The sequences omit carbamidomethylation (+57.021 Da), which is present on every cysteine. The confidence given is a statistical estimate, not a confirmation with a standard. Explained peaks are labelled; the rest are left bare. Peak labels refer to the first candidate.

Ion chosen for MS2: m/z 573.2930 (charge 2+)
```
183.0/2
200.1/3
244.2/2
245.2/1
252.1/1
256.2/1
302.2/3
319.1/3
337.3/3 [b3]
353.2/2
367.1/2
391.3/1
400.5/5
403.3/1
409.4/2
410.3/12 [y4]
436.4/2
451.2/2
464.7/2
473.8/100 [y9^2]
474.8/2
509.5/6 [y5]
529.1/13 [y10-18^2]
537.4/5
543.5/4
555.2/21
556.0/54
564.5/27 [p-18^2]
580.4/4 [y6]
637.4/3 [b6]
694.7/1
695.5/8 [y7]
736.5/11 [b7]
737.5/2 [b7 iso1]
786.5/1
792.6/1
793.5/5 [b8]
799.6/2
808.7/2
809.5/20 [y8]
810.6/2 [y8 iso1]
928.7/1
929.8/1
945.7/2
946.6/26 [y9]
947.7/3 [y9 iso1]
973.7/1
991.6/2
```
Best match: AQHNDAVGPTK(+8)
Conf.: 99%
Elemental formula: C41[13C]6H76N14[15N]2O17
Calculated monoisotopic mass: 1144.5716 Da
Explained intensity: 64%
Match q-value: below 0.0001
Protein match: NAD-specific glutamate dehydrogenase (gluD, Q99VD0)
Location: 60-70
Order not fixed by the main ion series: A1-Q2, P9-K11

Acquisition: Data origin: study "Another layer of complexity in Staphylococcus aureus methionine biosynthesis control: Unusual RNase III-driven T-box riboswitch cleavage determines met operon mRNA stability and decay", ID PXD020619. The sample comes from Staphylococcus aureus subsp. aureus str. Newman. The digestion used trypsin. Fragment tolerance: 0.5 m/z.